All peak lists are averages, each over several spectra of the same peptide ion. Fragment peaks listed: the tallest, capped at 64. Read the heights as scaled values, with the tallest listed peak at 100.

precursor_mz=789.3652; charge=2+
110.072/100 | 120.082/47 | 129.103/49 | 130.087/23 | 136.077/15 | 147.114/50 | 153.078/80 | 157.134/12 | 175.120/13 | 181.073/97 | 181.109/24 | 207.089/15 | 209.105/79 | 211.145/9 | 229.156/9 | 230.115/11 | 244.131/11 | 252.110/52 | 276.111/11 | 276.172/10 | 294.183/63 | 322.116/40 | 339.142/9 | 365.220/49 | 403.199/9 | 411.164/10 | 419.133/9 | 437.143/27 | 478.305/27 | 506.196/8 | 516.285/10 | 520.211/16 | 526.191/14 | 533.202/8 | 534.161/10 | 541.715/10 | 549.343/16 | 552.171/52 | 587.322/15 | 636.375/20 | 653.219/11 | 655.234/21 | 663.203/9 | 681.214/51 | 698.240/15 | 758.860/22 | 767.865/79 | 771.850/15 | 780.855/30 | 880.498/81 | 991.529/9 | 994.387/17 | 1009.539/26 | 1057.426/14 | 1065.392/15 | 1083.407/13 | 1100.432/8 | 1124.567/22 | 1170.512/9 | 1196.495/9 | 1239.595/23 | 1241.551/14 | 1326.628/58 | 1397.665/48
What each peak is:
  110.072 imm H
  120.082 imm F
  129.103 y1-18
  130.087 y1-17
  147.114 y1
  153.078 a1
  181.073 b1
  252.110 b2
  276.172 y2-18
  294.183 y2
  339.142 b3
  365.220 y3
  403.199 int PFSA
  478.305 y4
  506.196 b9-18^2
  516.285 int PFSAL
  541.715 b10-18^2
  549.343 y5
  587.322 int PFSALA
  636.375 y6
  698.240 b6
  780.855 prec-17^2
  880.498 y8
  991.529 y9-18
  1009.539 y9
  1100.432 b10
  1124.567 y10
  1239.595 y11
  1326.628 y12
  1397.665 y13
Possible sequences:
- (carb)-HASDDEPFSALAFK	99%
Chemical formula: C70H100N18O24 | Calculated mass: 1576.7158 Da | Bonds covered: 12 of 13

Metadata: The biological source of the sample is Escherichia coli. The fragments were produced by HCD.